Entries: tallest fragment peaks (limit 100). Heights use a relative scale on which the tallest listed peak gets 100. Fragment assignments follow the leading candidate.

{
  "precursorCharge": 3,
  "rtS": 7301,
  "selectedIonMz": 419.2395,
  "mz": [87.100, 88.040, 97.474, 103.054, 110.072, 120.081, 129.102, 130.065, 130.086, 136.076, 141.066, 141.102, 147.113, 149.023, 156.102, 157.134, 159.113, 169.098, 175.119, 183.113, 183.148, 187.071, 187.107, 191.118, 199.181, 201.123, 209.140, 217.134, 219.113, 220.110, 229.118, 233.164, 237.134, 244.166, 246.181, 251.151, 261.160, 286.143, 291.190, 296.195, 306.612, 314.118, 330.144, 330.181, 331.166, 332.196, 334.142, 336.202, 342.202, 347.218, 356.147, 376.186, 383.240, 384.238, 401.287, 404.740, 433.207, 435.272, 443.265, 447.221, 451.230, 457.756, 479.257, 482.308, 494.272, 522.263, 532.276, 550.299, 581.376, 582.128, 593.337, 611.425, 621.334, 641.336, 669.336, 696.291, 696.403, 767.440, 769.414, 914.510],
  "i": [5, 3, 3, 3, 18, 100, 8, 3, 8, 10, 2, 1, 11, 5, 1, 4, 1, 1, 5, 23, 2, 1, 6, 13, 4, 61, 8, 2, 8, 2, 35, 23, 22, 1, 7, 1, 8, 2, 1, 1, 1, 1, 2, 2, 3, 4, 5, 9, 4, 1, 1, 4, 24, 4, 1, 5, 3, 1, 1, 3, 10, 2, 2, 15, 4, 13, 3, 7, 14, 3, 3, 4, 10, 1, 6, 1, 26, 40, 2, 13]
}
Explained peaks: 88.040 (imm D) | 110.072 (imm H) | 120.081 (imm F) | 129.102 (y1-H2O) | 130.086 (y1-NH3) | 147.113 (y1) | 187.071 (int AN[Deamidated]) | 191.118 (int FA-CO) | 201.123 (a2) | 209.140 (int VH-CO) | 219.113 (int FA) | 229.118 (b2) | 233.164 (int LF-CO) | 237.134 (int VH) | 246.181 (y2) | 261.160 (int LF) | 291.190 (y5^2) | 332.196 (int LFA) | 334.142 (int FAN[Deamidated]) | 336.202 (int VVH) | 342.202 (b3) | 376.186 (int DLF) | 383.240 (y3) | 433.207 (int FAN[Deamidated]V) | 435.272 (int VVHV) | 447.221 (int DLFA) | 451.230 (int N[Deamidated]VVH) | 457.756 (y8^2) | 482.308 (y4) | 581.376 (y5) | 696.403 (y6) | 767.440 (y7) | 914.510 (y8)
Proposed peptide: LDLFAN[Deamidated]VVHVK
Confidence in the match: confident, 99%
Alternative assignments: none
PTMs: deamidation on N6; Formula: C59H94N14O16; Calculated monoisotopic mass: 1254.6972 Da; Precursor error: -0.4 ppm; Backbone bonds with an ion: 9 of 10; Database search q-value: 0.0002; From protein: Isocitrate dehydrogenase [NAD] subunit, mitochondrial (Idh3b, Q91VA7); Protein positions: 135-145; Taxon: Mus musculus; Measured neutral mass: 1254.697 Da

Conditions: Taxon: Mus musculus. Sample conditions: genotype: wild type. The proteins underwent trypsin digestion. Mass spectrometer Q Exactive Plus, fragmentation HCD.